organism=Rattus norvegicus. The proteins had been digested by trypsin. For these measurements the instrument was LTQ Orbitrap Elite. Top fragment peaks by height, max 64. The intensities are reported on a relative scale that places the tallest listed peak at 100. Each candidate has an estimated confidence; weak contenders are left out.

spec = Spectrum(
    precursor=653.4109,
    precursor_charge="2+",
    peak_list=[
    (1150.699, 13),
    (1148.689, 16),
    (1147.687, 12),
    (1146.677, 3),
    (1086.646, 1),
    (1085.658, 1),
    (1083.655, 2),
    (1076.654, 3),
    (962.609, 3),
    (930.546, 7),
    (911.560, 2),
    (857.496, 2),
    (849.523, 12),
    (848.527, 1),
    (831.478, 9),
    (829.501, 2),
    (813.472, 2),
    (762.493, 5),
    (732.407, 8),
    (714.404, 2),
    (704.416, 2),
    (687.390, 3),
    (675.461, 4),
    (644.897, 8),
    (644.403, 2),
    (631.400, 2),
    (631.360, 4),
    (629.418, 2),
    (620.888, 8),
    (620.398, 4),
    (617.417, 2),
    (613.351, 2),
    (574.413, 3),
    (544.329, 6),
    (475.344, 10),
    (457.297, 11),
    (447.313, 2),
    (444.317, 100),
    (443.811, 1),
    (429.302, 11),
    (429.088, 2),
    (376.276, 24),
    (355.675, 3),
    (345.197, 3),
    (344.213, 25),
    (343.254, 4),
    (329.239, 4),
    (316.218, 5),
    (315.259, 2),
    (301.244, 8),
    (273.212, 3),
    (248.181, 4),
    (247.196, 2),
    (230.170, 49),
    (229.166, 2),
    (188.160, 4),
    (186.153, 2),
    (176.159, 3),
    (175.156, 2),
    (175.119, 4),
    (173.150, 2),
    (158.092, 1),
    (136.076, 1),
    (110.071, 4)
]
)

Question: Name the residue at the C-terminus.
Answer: That is lysine (K).

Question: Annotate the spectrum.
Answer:
376.276	y1 +K[TMT6plex]
475.344	y2 +V
574.413	y3 +V
675.461	y4 +T
762.493	y5 +S
849.523	y6 +S
962.609	y7 +I
344.213	b1 +[TMT6plex]-N
457.297	b2 +I
544.329	b3 +S
631.360	b4 +S
732.407	b5 +T
831.478	b6 +V
930.546	b7 +V
613.351	b4-H2O
714.404	b5-H2O
813.472	b6-H2O
316.218	a1
429.302	a2
704.416	a5
644.403	precursor-H2O²⁺
644.897	precursor-NH3²⁺
230.170	tag ion

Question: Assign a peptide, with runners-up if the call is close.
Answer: [TMT6plex]-NISSTVVK[TMT6plex]
Estimated confidence: 99%

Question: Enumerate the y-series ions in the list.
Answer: y1, y2, y3, y4, y5, y6 and y7.

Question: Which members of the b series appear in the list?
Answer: b1, b2, b3, b4, b5, b6 and b7.